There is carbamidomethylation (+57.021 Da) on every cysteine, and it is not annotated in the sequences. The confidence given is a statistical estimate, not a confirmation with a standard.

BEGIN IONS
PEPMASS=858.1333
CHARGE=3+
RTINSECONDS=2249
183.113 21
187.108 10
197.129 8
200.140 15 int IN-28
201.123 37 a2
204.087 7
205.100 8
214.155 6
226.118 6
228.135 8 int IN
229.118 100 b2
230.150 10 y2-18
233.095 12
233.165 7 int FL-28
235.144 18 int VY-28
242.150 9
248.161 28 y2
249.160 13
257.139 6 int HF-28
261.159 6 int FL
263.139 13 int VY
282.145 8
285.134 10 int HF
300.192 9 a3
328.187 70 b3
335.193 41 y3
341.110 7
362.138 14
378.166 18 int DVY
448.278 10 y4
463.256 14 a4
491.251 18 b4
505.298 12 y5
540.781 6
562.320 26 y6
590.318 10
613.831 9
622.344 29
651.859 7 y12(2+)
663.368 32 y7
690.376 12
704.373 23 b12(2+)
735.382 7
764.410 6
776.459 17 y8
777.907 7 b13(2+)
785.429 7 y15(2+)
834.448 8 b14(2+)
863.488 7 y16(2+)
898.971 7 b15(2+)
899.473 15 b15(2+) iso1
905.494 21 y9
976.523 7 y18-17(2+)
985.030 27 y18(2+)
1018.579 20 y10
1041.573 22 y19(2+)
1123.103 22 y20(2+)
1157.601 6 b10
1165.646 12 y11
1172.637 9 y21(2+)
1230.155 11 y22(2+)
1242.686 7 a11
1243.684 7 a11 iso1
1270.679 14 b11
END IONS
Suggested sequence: IDVYINERPGIHFLEITGGLSTK
Confidence in the match: 99%
Elemental formula: C117H186N30O35; Calculated mass: 2571.3697 Da; Share of listed intensity explained: 79%; Bonds covered: 19 of 22; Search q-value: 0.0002; Neutral mass: 2571.378 Da; Order not shown by the fragments: N6-E7, P9-G10, T22-K23

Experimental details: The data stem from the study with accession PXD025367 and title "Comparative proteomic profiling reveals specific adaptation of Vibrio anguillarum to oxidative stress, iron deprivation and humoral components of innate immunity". The sample: organism: Vibrio anguillarum. The digest was prepared with trypsin. Instrument = Q Exactive; fragmentation = HCD.